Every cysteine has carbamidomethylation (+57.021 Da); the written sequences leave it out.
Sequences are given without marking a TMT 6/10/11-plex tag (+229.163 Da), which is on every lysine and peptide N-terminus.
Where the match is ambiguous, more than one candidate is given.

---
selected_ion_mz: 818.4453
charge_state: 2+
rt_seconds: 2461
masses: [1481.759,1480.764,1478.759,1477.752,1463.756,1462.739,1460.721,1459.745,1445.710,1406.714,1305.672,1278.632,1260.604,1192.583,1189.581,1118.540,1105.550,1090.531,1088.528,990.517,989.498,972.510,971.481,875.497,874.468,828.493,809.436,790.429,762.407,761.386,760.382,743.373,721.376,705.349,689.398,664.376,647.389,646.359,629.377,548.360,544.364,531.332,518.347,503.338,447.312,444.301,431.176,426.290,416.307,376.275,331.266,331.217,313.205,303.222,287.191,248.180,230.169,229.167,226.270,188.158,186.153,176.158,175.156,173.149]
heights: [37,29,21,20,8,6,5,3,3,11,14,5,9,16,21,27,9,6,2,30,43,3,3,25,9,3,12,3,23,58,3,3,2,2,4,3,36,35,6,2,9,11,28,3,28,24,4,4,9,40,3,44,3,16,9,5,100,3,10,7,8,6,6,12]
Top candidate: TLSDDLDEAAK
Assignment confidence: 0.99
Elemental formula: C64[13C]8H120N14[15N]2O26 | Bond coverage: 10 of 10 | From protein: RNA cytidine acetyltransferase (NAT10, Q9H0A0) | Neutral mass: 1634.876 Da | Order taken from the database: none
Annotation: 230.169 -> cleaved tag | 761.386 -> b5 | 331.217 -> b1 | 989.498 -> b7 | 376.275 -> y1 | 647.389 -> y4 | 646.359 -> b4 | 990.517 -> y7 | 518.347 -> y3 | 447.312 -> y2 | 1118.540 -> b8 | 875.497 -> y6 | 444.301 -> b2 | 762.407 -> y5 | 1189.581 -> b9 | 1192.583 -> y9 | 303.222 -> a1 | 1305.672 -> y10 | 809.436 -> p-H2O++ | 531.332 -> b3 | 874.468 -> b6 | 1105.550 -> y8 | 1260.604 -> b10 | 416.307 -> a2 | 629.377 -> y4-H2O | 426.290 -> b2-H2O | 431.176 -> int(LSDD) | 503.338 -> a3 | 971.481 -> b7-H2O | 743.373 -> b5-H2O | 972.510 -> y7-H2O | 1088.528 -> y8-NH3

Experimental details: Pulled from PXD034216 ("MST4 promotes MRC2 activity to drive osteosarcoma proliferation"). Organism(s): Homo sapiens. Conditions of this sample: strain: SaOS-2; material: osteosarcoma cells; tmt mix: MST4 overexpression and empty vector control, three replicates each. Proteolysis: trypsin. Setup: Orbitrap Fusion, HCD.